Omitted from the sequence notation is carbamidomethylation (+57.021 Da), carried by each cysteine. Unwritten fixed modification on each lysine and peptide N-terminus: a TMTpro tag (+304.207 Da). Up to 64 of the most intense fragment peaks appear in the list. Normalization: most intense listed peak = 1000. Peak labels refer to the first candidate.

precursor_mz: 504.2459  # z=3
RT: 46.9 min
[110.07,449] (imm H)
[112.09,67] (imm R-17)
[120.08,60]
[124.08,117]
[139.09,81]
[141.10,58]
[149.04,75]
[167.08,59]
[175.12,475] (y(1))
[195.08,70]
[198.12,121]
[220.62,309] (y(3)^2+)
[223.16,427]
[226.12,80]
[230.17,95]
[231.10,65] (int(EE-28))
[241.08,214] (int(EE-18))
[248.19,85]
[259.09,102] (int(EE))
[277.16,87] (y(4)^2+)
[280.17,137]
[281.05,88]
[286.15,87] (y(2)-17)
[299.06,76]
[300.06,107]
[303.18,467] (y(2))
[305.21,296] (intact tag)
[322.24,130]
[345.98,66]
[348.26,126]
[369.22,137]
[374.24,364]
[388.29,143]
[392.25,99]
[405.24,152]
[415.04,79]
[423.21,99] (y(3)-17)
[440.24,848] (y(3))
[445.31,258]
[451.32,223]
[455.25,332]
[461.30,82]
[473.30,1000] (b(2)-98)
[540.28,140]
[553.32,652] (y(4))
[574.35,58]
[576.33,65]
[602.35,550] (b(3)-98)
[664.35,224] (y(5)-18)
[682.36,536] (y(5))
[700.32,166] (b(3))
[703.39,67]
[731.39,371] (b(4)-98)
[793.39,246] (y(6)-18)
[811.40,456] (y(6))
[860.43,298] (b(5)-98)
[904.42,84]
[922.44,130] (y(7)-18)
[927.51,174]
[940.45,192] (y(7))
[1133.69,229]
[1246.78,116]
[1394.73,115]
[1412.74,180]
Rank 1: S[Phospho]VEEELHQR
Conf.: 99%
Precursor mass error: +0.6 ppm; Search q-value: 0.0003; Protein: Mitogen-activated protein kinase kinase kinase kinase 3 (Map4k3, Q924I2); Precursor neutral mass: 1509.716 Da; Residues whose order the peaks leave open: S1-V2

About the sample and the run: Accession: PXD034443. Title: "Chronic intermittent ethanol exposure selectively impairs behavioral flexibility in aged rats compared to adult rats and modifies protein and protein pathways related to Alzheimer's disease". The sample was prepared from Rattus norvegicus. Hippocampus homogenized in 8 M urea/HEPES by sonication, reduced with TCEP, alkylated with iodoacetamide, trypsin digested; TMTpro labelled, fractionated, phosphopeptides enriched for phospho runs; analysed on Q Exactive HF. The sample: material: hippocampus; time: young adult (8 weeks old at start); extract: phosphopeptide enrichment; tmt mix: ethanol gavage and water gavage rats; fraction: 3. The peptides come from proteins digested with trypsin. MS used: Q Exactive HF.